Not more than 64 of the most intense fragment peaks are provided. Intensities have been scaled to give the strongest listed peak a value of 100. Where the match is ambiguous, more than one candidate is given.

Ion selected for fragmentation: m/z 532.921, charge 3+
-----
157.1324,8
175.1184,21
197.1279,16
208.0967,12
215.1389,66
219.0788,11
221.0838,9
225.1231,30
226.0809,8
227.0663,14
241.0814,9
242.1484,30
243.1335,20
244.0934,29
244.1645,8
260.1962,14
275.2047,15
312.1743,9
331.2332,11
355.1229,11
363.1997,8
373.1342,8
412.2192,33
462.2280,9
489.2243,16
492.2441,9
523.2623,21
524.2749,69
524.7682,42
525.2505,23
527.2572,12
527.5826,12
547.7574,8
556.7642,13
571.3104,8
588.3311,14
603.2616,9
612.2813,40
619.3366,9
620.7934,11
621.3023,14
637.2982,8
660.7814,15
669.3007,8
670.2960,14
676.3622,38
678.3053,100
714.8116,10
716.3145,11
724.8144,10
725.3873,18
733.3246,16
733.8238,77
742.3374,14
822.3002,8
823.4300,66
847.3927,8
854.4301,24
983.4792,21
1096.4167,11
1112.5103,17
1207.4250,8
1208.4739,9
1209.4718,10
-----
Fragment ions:
260.1962  y2
331.2332  y3
588.3311  y5
725.3873  y6
363.1997  y6^2
854.4301  y7
983.4792  y8
492.2441  y8^2
1112.5103  y9
556.7642  y9^2
620.7934  y10^2
678.3053  y11^2
742.3374  y12^2
242.1484  b2
571.3104  y5-NH3
547.7574  y9-H2O^2
612.2813  y10-NH3^2
669.3007  y11-H2O^2
733.3246  y12-H2O^2
733.8238  y12-NH3^2
225.1231  b2-NH3
660.7814  b11-NH3^2
244.0934  int(QD)
355.1229  int(DQE-H2O)
373.1342  int(DQE)
Peptide matches:
* LQDQEEEHQEALK - confident, 99%
Modified residues: none
Molecular formula: C66H105N19O27
Share of listed intensity explained: 44%
Bond coverage: 10 of 12
Observed mass: 1595.741 Da

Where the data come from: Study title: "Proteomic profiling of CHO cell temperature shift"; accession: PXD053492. The sample derives from Cricetulus griseus. Conditions of this sample: strain: CHO-K1 (monoclonal antibody producing); material: cells; medium: SFM-II; treatment: 37 °C (no shift). Digestion: trypsin. The fragmentation method was HCD, and the measurements were made on Orbitrap Eclipse.